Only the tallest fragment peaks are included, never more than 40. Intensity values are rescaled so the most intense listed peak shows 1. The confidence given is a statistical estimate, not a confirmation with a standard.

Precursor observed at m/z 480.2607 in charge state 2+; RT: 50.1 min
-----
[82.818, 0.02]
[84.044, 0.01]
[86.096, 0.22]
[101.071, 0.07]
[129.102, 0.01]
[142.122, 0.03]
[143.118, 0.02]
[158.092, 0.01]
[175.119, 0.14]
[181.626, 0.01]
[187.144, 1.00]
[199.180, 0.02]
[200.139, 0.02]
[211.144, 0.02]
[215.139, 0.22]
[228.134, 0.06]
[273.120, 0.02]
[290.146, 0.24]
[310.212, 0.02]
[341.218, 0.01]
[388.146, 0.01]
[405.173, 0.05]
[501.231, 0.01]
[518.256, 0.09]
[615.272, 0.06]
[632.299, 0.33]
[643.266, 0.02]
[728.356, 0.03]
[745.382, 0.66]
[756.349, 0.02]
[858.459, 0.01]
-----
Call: TIINLDDR, very strong
PTMs: none
Calculated mass: 958.5084 Da
Error: -1.6 ppm
Explained intensity: 92%
Measured neutral mass: 958.507 Da
Residues whose order the peaks leave open: none
Ions assigned: a2 (187.144), y6 (745.382), y5 (632.299), y2 (290.146), immonium L/I (86.096), b2 (215.139), y1 (175.119), y4 (518.256), y5-NH3 (615.272), internal IN (228.134), y3 (405.173), y6-NH3 (728.356), y2-NH3 (273.120), internal IN-CO (200.139), b3-H2O (310.212), y3-NH3 (388.146), y1-NH3 (158.092), y7 (858.459), y4-NH3 (501.231), internal IIN (341.218)

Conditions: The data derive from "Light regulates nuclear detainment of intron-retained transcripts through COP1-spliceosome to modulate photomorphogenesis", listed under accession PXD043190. The biological material was derived from Arabidopsis thaliana. Sample conditions: genotype: DCS2 overexpression (YFP tag); treatment: immunoprecipitation bait DCS2 (YFP tag). Digestion of the proteins employed trypsin. Note that the data were acquired on Orbitrap Fusion with HCD fragmentation.